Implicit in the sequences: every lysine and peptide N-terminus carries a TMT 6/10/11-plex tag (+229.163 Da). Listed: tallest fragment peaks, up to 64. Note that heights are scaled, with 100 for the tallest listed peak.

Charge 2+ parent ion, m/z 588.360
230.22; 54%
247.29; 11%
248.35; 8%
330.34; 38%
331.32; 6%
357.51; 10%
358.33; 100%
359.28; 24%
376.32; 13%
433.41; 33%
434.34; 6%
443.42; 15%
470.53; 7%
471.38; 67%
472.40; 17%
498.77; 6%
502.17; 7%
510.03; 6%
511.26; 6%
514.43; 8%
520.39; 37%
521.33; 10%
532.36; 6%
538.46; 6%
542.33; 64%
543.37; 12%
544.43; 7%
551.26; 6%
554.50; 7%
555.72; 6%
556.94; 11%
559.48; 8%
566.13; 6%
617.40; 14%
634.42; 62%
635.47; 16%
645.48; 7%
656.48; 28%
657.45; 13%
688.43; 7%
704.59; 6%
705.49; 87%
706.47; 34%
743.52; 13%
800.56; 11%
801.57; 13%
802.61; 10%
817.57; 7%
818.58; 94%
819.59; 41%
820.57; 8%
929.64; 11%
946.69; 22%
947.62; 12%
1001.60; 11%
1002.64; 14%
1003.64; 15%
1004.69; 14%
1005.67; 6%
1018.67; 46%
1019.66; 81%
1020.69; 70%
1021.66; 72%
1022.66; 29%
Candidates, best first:
#1 QLANSGK, probability 0.99
PTMs: only the fixed ones; Molecular formula: C45[13C]8H92N12[15N]2O15; Matched intensity: 57%; Cleavages seen: 6 of 6; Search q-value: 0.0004; Protein: Lysine-specific demethylase 4C (KDM4C, Q9H3R0); Position in protein: 101-107; Order not fixed by the main ion series: none
Interpreted peaks: 330.34 a1+; 358.33 b1+; 376.32 y1+; 433.41 y2+; 434.34 y2+ isotope; 443.42 a2+; 471.38 b2+; 472.40 b2+ isotope; 514.43 a3+; 520.39 y3+; 521.33 y3+ isotope; 542.33 b3+; 543.37 b3+ isotope; 617.40 y4-NH3+; 634.42 y4+; 635.47 y4+ isotope; 656.48 b4+; 657.45 b4+ isotope; 688.43 y5-NH3+; 705.49 y5+; 706.47 y5+ isotope; 743.52 b5+; 800.56 b6+; 801.57 y6-NH3+; 818.58 y6+; 819.59 y6+ isotope

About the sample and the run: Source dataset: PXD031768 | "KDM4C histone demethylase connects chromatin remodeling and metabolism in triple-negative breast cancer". The material is from Homo sapiens. The sample: extract: KDM4C chromatin immunoprecipitation (RIME). The proteins underwent trypsin digestion. MS instrument: LTQ Orbitrap Velos | fragmentation: CID. Fragments were measured at unit resolution, so match them within 0.5 m/z.